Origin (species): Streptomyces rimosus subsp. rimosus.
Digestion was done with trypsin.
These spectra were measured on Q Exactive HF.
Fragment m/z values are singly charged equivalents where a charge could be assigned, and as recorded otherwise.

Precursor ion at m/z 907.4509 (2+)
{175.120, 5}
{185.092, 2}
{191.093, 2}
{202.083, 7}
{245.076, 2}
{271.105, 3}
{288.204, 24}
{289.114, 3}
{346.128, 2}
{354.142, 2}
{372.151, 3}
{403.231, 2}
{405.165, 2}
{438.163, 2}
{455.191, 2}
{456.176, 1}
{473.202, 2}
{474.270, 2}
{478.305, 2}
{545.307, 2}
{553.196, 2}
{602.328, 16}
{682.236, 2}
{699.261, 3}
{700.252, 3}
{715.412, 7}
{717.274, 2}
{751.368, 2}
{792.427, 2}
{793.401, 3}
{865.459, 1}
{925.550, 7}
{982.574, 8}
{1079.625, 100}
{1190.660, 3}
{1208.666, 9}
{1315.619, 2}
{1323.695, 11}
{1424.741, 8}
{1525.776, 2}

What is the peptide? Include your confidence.
* SNSTTDEPGPLLGAADIR (99%)

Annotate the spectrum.
  175.12 y1
  202.08 b2
  245.08 internal-DE
  271.11 b3-H2O
  288.20 y2
  289.11 b3
  346.13 internal-TDE
  372.15 b4-H2O
  403.23 y3
  405.17 internal-STTD
  473.20 b5-H2O
  474.27 y4
  478.31 internal-PGPLL
  545.31 y5
  602.33 y6
  715.41 y7
  717.27 b7-H2O
  925.55 y9
  982.57 y10
  1079.63 y11
  1190.66 y12-H2O
  1208.67 y12
  1323.70 y13
  1424.74 y14

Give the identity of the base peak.
That peak, m/z 1079.625, is y11: the last 11 residues (PGPLLGAADIR), charge 1+.

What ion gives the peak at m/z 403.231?
m/z 403.231 is assigned as y3, that is, the last 3 residues (DIR), charge 1+.

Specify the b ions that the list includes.
b2 and b3.